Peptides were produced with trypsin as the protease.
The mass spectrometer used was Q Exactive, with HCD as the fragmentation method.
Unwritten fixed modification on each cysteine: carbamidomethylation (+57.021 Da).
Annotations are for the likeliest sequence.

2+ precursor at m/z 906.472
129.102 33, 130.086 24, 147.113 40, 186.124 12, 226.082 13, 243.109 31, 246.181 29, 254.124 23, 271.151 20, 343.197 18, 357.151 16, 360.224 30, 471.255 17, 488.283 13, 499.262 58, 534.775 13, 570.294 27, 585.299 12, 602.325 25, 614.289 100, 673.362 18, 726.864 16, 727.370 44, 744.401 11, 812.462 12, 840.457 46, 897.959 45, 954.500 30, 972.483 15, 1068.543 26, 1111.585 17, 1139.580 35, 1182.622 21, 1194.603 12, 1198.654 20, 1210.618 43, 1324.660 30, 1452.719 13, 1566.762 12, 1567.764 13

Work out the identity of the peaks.
147.113 (y1), 246.181 (y2), 360.224 (y3), 488.283 (y4), 602.325 (y5), 673.362 (y6), 744.401 (y7), 972.483 (y9), 1198.654 (y11), 271.151 (b2), 499.262 (b4), 614.289 (b5), 727.370 (b6), 840.457 (b7), 954.500 (b8), 1068.543 (b9), 534.775 (b9^2+), 1139.580 (b10), 570.294 (b10^2+), 1210.618 (b11), 1324.660 (b12), 1452.719 (b13), 726.864 (b13^2+), 1566.762 (b14), 129.102 (y1-H2O), 130.086 (y1-NH3), 343.197 (y3-NH3), 471.255 (y4-NH3), 585.299 (y5-NH3), 254.124 (b2-NH3), 812.462 (a7), 1111.585 (a10), 1182.622 (a11), 897.959 (precursor-NH3^2+), 243.109 (internal NQ), 357.151 (internal NQN), 1567.764 (b14 iso1)

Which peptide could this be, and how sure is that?
NRIDDLLNNAANQNVK (firm, 99%)

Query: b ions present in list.
b2, b4, b5, b6, b7, b8, b9, b10, b11, b12, b13 and b14.